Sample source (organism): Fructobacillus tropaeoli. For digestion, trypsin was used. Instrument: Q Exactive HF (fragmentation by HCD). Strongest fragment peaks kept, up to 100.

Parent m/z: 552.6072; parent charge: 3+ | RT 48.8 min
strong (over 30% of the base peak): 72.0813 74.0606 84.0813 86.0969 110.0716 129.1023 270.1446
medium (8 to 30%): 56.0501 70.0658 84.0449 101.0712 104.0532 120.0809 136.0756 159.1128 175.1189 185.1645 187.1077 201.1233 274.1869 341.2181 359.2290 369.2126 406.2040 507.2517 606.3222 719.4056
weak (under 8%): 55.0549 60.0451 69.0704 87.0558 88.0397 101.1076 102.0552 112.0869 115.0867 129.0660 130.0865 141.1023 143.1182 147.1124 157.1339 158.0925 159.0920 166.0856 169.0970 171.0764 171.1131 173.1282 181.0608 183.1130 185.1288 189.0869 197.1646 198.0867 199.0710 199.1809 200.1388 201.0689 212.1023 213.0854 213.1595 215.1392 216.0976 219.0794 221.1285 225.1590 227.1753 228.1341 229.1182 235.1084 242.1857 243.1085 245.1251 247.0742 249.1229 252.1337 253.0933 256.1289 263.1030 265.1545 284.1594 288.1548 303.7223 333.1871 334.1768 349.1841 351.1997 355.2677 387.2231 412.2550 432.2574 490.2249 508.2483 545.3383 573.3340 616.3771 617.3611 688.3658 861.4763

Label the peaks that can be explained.
60.0451: immonium S; 72.0813: immonium V; 74.0606: immonium T; 84.0449: immonium Q-NH3; 86.0969: immonium L/I; 87.0558: immonium N; 88.0397: immonium D; 101.0712: immonium Q; 104.0532: immonium M; 112.0869: immonium R-NH3; 120.0809: immonium F; 158.0925: y1-NH3; 175.1189: y1; 219.0794: a2; 245.1251: y2-NH3; 247.0742: b2; 349.1841: y3; 351.1997: y7-H2O++; 406.2040: y4; 490.2249: y5-NH3; 507.2517: y5; 606.3222: y6; 719.4056: y7

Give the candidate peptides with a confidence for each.
MDFTNQTVLVTGSSR
Match confidence: almost certain

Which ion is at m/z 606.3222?
For m/z 606.3222, the assignment is y6: the last 6 residues (VTGSSR), charge 1+.

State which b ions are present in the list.
b2.

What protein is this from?
Short-chain alcohol dehydrogenase family (FabG) (R53137_KAKDMLNK_00839, A0ABM9MUS5), residues 1 to 15 (not unique: other genes encoding it, 1).